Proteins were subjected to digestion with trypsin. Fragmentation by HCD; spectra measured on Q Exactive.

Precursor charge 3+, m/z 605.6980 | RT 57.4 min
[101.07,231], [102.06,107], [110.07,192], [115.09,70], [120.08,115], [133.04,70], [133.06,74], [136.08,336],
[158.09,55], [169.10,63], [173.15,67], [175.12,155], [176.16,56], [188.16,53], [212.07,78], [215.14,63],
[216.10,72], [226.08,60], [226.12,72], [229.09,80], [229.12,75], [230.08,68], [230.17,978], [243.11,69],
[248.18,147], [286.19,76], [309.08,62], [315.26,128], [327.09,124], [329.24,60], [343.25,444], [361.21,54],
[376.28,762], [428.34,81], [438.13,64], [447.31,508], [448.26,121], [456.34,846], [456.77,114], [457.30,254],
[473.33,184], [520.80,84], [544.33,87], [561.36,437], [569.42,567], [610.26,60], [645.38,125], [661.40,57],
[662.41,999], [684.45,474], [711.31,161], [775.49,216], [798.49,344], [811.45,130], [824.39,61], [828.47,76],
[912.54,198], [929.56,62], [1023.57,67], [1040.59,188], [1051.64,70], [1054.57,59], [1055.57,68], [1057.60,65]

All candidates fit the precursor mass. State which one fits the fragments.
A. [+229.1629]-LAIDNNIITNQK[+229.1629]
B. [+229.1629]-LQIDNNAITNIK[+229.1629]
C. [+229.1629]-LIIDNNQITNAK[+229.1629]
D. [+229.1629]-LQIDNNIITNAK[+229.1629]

C fits best. Matched ions (b and y): 2 for A, 2 for B, 12 for C and 7 for D.

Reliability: very strong, 99%
Annotation:
- y4, 662.41
- intact tag, 230.17
- b2, 456.34
- y1, 376.28
- b3, 569.42
- y2, 447.31
- b4, 684.45
- b1, 343.25
- y3, 561.36
- b5, 798.49
- Q immonium, 101.07
- y5, 775.49
- b6, 912.54
- b7, 1040.59
- a1, 315.26
- y4-17, 645.38
- y3-17, 544.33
- a2, 428.34
- int(NN), 229.09
- int(ID), 229.12
- int(TN), 216.10
- int(NQ), 243.11
- int(DN), 230.08
- b7-17, 1023.57
- int(IT), 215.14